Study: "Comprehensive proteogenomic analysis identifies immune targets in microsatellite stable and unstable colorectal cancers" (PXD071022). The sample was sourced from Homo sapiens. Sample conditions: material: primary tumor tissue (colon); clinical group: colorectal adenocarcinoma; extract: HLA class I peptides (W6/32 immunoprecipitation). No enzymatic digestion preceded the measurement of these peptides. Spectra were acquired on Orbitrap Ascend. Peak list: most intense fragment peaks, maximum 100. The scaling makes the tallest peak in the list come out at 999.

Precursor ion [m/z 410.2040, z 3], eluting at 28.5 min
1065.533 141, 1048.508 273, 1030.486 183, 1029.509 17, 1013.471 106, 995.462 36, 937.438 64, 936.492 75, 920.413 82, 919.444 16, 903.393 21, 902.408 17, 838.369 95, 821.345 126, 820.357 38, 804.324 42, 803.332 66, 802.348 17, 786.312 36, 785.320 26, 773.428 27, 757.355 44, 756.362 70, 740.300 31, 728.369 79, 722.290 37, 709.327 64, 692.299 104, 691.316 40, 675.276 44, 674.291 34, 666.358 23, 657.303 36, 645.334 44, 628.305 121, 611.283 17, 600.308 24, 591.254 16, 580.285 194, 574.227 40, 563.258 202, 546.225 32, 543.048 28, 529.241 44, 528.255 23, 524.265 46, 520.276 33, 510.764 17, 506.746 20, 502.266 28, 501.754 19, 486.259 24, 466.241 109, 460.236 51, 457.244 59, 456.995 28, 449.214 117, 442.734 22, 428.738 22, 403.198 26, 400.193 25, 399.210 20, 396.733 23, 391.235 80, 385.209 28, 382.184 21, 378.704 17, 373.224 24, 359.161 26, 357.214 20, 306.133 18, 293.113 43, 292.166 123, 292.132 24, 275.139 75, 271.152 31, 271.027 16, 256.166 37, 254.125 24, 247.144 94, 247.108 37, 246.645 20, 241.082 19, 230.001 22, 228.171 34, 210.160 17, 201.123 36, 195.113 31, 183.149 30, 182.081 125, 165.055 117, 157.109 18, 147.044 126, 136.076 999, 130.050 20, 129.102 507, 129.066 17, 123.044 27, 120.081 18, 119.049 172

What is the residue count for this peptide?
Residues: 9.

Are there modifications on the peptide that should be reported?
No, nothing to report.

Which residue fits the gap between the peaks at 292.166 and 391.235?
A residue mass of 99.068, that of valine (V), matches the observed gap of 99.069.

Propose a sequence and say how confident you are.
{"YKVEENRQY": "secure, 99%"}

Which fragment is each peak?
immonium Y 136.076, y1 182.081, int. KV 228.171, int. NR 271.152, b2-NH3 275.139, y2-H2O 292.132, b2 292.166, y2-NH3 293.113, int. KVE 357.214, b3-H2O 373.224, b6^2 382.184, b3 391.235, int. NRQ 399.210, int. ENR 400.193, y3-NH3 449.214, b7^2 460.236, y3 466.241, int. KVEE 486.259, b4-H2O 502.266, b4 520.276, b8^2 524.265, int. ENRQ 528.255, y4-NH3 563.258, y4 580.285, y5-H2O 691.316, y5-NH3 692.299, y5 709.327, y6-H2O 820.357, y6-NH3 821.345, y6 838.369, y7-NH3 920.413, y7 937.438, b8-H2O 1029.509, y8-NH3 1048.508, y8 1065.533

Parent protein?
Calpain-5 (CAPN5, O15484), residues 429 to 437.

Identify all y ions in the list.
y1, y3, y4, y5, y6, y7 and y8.

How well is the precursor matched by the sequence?
Theory gives m/z 410.2034; the error is then +1.4 ppm.

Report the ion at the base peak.
You are looking at immonium Y at m/z 136.076, which corresponds to the immonium ion of tyrosine.